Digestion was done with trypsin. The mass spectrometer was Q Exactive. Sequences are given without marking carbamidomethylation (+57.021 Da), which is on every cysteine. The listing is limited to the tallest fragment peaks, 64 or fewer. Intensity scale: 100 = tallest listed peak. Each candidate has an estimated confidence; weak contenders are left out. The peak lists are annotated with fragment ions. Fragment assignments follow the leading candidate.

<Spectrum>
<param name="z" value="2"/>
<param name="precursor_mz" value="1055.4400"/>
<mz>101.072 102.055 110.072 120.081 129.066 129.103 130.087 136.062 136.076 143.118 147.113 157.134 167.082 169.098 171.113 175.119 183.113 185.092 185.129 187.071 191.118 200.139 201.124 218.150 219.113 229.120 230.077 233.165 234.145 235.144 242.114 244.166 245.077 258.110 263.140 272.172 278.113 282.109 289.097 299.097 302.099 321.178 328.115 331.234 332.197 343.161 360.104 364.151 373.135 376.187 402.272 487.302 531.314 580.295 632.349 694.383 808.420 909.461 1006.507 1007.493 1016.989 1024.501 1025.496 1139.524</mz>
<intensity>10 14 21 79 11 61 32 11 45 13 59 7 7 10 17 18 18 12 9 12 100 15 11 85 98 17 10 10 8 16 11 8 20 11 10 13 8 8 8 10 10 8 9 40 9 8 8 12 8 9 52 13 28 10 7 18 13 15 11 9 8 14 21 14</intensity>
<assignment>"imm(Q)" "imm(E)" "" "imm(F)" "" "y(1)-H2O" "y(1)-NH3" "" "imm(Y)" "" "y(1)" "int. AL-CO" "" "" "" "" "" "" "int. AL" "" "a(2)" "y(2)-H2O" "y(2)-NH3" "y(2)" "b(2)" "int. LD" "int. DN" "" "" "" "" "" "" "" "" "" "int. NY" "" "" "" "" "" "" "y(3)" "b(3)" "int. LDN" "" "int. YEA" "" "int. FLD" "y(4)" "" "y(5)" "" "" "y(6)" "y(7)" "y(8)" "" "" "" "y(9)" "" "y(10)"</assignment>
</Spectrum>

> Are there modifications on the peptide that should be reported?
Yes - phosphorylation on S7.

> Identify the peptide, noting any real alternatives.
1. AFLDNDS[Phospho]QDDTNYEALAK	high

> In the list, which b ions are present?
b2 and b3.

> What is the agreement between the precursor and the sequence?
The calculated m/z comes out at 1055.4361, for an error of +3.7 ppm.

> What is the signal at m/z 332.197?
The m/z 332.197 peak is b(3), meaning the first 3 residues (AFL), charge 1+.